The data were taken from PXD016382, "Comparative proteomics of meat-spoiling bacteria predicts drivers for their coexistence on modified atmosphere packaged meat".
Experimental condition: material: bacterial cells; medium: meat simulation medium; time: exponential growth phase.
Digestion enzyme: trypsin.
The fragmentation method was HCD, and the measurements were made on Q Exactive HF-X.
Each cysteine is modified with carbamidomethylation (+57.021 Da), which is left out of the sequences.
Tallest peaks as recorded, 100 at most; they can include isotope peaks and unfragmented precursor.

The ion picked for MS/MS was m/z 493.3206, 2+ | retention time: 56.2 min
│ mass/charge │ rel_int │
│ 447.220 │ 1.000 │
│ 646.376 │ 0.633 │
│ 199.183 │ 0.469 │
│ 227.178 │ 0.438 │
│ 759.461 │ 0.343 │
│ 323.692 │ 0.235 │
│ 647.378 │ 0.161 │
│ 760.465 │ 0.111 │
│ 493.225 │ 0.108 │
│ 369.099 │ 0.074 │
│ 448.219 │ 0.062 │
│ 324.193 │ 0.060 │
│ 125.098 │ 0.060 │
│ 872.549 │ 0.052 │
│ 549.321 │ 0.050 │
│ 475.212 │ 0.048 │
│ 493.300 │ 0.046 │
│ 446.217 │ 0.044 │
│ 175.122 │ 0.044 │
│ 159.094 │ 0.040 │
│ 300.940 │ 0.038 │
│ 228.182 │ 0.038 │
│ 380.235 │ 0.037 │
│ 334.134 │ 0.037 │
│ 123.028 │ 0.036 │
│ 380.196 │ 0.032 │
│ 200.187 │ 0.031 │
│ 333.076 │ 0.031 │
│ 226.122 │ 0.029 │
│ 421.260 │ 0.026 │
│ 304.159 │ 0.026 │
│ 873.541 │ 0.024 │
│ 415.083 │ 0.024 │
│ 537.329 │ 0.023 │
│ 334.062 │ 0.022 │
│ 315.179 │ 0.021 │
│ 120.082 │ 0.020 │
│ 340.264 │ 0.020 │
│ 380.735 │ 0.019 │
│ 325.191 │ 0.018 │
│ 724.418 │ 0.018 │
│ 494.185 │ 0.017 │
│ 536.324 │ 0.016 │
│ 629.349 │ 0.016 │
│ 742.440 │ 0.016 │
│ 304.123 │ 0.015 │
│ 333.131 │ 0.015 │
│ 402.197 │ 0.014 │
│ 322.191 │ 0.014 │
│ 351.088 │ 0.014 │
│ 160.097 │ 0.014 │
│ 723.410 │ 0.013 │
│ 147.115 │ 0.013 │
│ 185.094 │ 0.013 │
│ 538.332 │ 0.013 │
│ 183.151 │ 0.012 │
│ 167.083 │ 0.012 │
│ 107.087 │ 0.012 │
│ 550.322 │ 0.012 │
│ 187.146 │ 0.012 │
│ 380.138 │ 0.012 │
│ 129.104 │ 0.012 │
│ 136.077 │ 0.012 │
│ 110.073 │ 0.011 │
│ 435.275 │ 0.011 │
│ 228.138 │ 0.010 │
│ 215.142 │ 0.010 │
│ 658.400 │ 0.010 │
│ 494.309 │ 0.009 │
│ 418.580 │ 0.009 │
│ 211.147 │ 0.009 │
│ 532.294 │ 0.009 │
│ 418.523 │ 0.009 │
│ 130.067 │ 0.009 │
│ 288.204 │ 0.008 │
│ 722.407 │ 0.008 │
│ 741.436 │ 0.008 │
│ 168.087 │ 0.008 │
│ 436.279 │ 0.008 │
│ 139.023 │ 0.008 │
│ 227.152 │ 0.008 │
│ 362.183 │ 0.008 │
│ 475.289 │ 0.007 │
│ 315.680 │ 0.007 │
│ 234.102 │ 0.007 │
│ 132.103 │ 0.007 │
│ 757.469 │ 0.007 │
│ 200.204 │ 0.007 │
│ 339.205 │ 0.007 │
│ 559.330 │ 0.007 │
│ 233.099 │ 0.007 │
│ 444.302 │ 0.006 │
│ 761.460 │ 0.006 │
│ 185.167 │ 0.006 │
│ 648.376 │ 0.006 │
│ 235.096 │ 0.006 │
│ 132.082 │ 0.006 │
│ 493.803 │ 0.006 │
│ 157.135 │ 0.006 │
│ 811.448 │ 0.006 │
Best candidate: IILPQVFR
Confidence: 99%
Modifications: none | Intensity explained: 57% | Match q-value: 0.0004 | Source protein: Amino acid ABC transporter permease (RAK27_16350, A0AAW9K6I0) | Neutral mass: 984.627 Da | Residues the ladder does not order: none
Assigned peaks:
175.122 y1
322.191 y2
421.260 y3
549.321 y4
646.376 y5
323.692 y5++
759.461 y6
380.235 y6++
872.549 y7
227.178 b2
340.264 b3
532.294 y4-NH3
629.349 y5-NH3
315.179 y5-NH3++
742.440 y6-NH3
199.183 a2
183.151 int. LP-CO
211.147 int. LP
226.122 int. PQ
228.138 int. QV
325.191 int. PQV
339.205 int. LPQ
120.082 immonium F
200.187 a2 13C
228.182 b2 13C
315.680 y5-NH3++ 13C
324.193 y5++ 13C
380.735 y6++ 13C
550.322 y4 13C
647.378 y5 13C
648.376 y5 13C2
760.465 y6 13C